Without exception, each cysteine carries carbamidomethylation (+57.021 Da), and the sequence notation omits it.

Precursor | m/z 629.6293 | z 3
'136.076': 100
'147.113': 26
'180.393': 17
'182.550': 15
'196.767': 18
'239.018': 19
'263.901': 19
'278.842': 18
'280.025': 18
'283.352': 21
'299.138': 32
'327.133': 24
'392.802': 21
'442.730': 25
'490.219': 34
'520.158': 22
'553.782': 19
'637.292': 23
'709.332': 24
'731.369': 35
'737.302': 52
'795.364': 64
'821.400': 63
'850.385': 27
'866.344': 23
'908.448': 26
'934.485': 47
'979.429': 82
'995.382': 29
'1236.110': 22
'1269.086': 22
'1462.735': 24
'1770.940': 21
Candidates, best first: {"LPCHGGDLELSAM[+15.9949]QQSK": "90%"}
Elemental formula: C77H127N23O28S2
Theoretical neutral mass: 1885.8662 Da
Explained intensity: 36%
Observed mass: 1885.866 Da
Order not shown by the fragments: L1-D7, S11-A12, M13-S16
Marked peaks: 147.113 y1, 490.219 b9++, 637.292 y5, 731.369 y7-CH4SO, 737.302 b7, 795.364 y7, 850.385 b8, 908.448 y8, 979.429 b9

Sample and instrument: Taxonomy: Dicentrarchus labrax. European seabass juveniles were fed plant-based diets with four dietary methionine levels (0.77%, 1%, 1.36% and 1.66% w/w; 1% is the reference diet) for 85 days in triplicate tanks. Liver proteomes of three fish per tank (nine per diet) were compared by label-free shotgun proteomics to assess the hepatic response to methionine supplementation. The sample: material: liver; time: 85 days of feeding. Protein digestion was performed with trypsin. The mass spectrometer used for acquisition was Q Exactive.